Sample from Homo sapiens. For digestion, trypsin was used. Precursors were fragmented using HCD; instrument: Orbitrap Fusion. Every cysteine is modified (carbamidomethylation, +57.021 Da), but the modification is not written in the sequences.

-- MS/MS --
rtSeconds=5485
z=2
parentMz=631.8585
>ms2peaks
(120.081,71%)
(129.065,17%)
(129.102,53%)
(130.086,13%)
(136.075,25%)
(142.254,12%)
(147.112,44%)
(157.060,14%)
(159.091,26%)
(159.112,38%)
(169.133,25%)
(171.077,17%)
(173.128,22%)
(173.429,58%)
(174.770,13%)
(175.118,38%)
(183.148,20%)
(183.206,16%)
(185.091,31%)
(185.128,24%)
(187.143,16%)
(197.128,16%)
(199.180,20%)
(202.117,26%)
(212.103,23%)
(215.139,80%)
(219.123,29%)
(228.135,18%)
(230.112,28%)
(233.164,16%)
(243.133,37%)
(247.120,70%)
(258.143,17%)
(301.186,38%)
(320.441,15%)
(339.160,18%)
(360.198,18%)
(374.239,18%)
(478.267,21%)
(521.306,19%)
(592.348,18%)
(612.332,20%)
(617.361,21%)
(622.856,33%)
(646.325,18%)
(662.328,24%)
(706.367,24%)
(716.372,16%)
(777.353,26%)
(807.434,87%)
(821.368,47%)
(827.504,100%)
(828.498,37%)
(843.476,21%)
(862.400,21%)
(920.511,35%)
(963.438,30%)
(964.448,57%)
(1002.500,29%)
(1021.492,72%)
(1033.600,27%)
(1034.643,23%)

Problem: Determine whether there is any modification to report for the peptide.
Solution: The answer is no.

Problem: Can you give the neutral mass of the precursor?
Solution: Using (m/z − 1.00728) × 2, the mass is 1261.702 Da.

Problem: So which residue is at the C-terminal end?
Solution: K, lysine.

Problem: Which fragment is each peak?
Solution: 147.112 = y1, 374.239 = y3, 521.306 = y4, 592.348 = y5, 807.434 = y7, 920.511 = y8, 1033.600 = y9, 230.112 = b2, 129.102 = y1-H2O, 130.086 = y1-NH3, 258.143 = y2-NH3, 212.103 = b2-H2O, 202.117 = a2, 622.856 = precursor-H2O 2+, 120.081 = imm. F

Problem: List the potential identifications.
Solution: {"QTLLTNAFVQK": 0.99}

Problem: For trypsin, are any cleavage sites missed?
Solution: The peptide contains none.

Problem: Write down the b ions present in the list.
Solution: b2.

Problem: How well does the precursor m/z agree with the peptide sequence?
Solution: theoretical_mz=631.8588; error=-0.5 ppm.

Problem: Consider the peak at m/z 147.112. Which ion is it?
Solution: The m/z 147.112 peak is y1, meaning the last residue (K), charge 1+.